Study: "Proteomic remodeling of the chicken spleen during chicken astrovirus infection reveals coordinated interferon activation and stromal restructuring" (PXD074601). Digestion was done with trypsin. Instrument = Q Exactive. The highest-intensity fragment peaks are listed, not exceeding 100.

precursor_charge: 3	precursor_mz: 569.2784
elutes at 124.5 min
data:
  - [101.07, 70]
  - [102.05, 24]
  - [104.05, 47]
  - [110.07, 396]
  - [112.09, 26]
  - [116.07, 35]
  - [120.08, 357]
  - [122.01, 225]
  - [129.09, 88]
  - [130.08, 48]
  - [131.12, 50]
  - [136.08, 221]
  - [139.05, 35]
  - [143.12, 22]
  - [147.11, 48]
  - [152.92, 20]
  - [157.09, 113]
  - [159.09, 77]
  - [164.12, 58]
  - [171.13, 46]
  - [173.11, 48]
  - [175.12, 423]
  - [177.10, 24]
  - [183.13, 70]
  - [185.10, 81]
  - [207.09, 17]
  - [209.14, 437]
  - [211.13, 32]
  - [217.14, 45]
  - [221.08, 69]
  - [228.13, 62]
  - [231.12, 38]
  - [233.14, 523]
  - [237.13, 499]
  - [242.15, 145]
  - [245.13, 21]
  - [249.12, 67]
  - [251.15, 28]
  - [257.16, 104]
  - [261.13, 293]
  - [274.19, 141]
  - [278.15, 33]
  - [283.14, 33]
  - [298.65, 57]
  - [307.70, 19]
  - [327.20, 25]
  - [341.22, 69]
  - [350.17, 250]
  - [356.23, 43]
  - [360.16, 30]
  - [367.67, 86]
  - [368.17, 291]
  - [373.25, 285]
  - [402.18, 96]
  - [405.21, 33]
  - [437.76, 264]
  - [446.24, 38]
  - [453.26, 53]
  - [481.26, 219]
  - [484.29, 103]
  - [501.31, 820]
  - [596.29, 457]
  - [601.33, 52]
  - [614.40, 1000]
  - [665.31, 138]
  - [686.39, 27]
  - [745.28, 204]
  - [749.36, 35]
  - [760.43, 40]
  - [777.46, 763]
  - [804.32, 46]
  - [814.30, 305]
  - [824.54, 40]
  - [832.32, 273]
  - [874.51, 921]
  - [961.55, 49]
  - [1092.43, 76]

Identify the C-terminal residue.
R, that is, arginine.

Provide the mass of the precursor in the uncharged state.
Neutral mass: 1704.813 Da; formula: (m/z − 1.00728) × 3.

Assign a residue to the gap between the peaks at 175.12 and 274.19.
A gap of 99.07 fits valine (V), residue mass 99.07.

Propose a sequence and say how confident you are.
HVMIDC[+45.9877]SPYLQVVR (99%)

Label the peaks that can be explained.
104.05	immonium M
110.07	immonium H
112.09	immonium R-17
136.08	immonium Y
175.12	y1
209.14	a2
217.14	int MI-28
228.13	int QV
231.12	int VM
237.13	b2
242.15	int LQ
245.13	int MI
257.16	y2-17
274.19	y2
298.65	b5^2
307.70	y5^2
327.20	int QVV
341.22	int LQV
350.17	b3-18
356.23	y3-17
360.16	int MID
368.17	b3
373.25	y3
405.21	int YLQ
437.76	y7^2
453.26	a4
481.26	b4
484.29	y4-17
501.31	y4
596.29	b5
601.33	int PYLQV
614.40	y5
745.28	b6
777.46	y6
804.32	a7
814.30	b7-18
832.32	b7
874.51	y7
961.55	y8
1092.43	b9

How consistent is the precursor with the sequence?
Expected m/z 569.2789; deviation -0.9 ppm.

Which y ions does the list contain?
y1, y2, y3, y4, y5, y6, y7 and y8.

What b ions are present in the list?
b2, b3, b4, b5, b6, b7 and b9.